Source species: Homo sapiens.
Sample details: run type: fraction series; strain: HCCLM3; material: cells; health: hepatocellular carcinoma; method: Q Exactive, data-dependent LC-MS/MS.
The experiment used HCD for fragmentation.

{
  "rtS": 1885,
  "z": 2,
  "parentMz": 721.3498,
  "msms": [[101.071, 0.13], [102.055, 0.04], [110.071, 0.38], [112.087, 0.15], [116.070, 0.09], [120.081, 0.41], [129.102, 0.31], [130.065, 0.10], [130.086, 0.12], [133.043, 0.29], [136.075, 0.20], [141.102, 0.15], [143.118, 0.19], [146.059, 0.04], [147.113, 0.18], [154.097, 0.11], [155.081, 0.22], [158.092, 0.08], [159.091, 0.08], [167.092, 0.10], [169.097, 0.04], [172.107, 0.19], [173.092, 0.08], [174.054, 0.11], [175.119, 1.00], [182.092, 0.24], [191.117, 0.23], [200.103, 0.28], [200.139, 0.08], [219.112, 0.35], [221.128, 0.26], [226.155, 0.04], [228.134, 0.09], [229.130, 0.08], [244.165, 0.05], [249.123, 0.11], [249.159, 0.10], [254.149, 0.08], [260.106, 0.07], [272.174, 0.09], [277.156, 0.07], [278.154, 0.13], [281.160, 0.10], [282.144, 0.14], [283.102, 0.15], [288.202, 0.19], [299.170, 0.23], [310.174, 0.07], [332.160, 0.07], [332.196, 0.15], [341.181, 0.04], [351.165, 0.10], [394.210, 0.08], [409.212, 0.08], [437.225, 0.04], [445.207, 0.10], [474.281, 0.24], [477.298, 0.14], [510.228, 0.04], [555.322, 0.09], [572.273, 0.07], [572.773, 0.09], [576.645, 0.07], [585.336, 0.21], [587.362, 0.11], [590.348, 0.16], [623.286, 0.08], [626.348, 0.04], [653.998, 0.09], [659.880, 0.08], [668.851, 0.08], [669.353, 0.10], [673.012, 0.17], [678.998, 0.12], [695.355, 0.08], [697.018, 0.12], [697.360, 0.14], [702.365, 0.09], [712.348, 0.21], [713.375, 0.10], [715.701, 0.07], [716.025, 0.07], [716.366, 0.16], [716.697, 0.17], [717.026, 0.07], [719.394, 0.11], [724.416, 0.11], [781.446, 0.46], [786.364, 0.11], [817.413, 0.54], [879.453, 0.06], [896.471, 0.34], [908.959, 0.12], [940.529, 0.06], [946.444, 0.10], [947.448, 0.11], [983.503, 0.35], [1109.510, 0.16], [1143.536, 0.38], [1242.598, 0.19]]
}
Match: QAVC(cam)SN(deam)GHIWLR
Reliability: 99%
Modified residues: carbamidomethylation on C4 and deamidation on N6
From protein: General transcription factor 3C polypeptide 4 (GTF3C4, Q9UKN8)
Species: Homo sapiens
Measured neutral mass: 1440.685 Da
Order not fixed by the main ion series: Q1-A2
Labelled peaks: 175.119 (y1) | 781.446 (y6) | 110.071 (imm. H) | 1143.536 (y9) | 983.503 (y8) | 896.471 (y7) | 133.043 (imm. C(cam)) | 200.103 (b2) | 182.092 (b2-18) | 474.281 (y3) | 299.170 (b3) | 712.348 (p-18^2) | 172.107 (a2) | 288.202 (y2) | 1242.598 (y10) | 112.087 (imm. R-17) | 282.144 (b3-17) | 101.071 (a1) | 587.362 (y4) | 724.416 (y5) | 281.160 (b3-18) | 572.773 (y9^2 isotope) | 159.091 (imm. W) | 158.092 (y1-17) | 572.273 (y9^2) | 879.453 (y7-17) | 437.225 (internal HIW)